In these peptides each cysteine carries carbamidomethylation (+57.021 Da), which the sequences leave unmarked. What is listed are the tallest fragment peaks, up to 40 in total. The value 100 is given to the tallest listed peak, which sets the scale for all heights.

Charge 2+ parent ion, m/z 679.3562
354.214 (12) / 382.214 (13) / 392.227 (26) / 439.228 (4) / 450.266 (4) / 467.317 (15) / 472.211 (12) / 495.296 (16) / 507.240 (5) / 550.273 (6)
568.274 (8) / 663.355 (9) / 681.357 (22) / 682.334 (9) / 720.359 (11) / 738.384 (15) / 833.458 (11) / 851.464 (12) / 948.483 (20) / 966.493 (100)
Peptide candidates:
1. IGGGPLGEGLDPLY [fairly confident]
Modified residues: none
Intensity explained: 74%
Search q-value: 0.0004
Specificity: one end was not made by the enzyme
Stretches of unproven order: I1-P5, G7-E8, P12-Y14
Assigned peaks:
* 507.240 = y4
* 382.214 = b5
* 495.296 = b6
* 681.357 = b8
* 738.384 = b9
* 851.464 = b10
* 966.493 = b11
* 663.355 = b8-H2O
* 720.359 = b9-H2O
* 833.458 = b10-H2O
* 948.483 = b11-H2O
* 354.214 = a5

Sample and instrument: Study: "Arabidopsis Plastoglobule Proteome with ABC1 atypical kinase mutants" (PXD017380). The biological source of the sample is Arabidopsis thaliana. Sample conditions: strain: Col-0; time: 2.5 weeks growth; medium: soil, 16 hour photoperiod. Protease: trypsin. The experiment used Q Exactive as its mass spectrometer.